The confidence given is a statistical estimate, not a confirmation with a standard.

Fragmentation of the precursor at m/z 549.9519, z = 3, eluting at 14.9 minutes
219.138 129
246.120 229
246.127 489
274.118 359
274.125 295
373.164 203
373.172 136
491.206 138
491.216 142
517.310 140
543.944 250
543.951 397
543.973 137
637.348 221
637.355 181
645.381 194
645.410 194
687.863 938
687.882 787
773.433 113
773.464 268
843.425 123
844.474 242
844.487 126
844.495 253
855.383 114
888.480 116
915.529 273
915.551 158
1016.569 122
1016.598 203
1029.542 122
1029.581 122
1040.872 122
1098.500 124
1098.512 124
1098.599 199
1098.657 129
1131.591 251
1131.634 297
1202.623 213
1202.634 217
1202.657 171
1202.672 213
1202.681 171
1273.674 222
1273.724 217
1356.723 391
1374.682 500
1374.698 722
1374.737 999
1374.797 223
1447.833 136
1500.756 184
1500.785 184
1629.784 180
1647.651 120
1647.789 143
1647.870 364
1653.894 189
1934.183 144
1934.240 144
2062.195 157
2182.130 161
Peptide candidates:
  SWTAADTAAQITQRK, firm, 99%
Modified residues: none
Formula: C70H114N22O24
Mass error: -2.3 ppm
Bonds covered: 9 of 14
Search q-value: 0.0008
Precursor neutral mass: 1646.834 Da
Residues whose order the peaks leave open: S1-W2, I11-K15
What each peak is: a2 246.127, b2 274.118, prec-H2O³⁺ 543.951, y12²⁺ 637.348, y5 645.410, y13²⁺ 687.863, y6 773.464, y7 844.495, y8 915.529, y9 1016.598, b11-H2O 1098.512, y10 1131.591, y11 1202.657, y12 1273.674, y13-H2O 1356.723, y13 1374.737

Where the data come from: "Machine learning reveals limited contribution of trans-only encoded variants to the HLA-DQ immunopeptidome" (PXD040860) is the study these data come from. The sample material stems from Homo sapiens. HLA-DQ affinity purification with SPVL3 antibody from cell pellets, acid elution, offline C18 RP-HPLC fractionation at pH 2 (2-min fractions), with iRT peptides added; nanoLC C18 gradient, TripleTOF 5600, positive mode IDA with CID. Conditions of this sample: run type: fraction series; strain: IHW09052; material: HLA-homozygous B lymphoblastoid cells; medium: RPMI with 15% fetal bovine serum and sodium pyruvate; extract: HLA-DQ-bound peptides (SPVL3 antibody affinity eluate); fraction: RP-HPLC fraction 22. The experiment did not involve protease digestion of the sample. The spectra were recorded on TripleTOF 5600.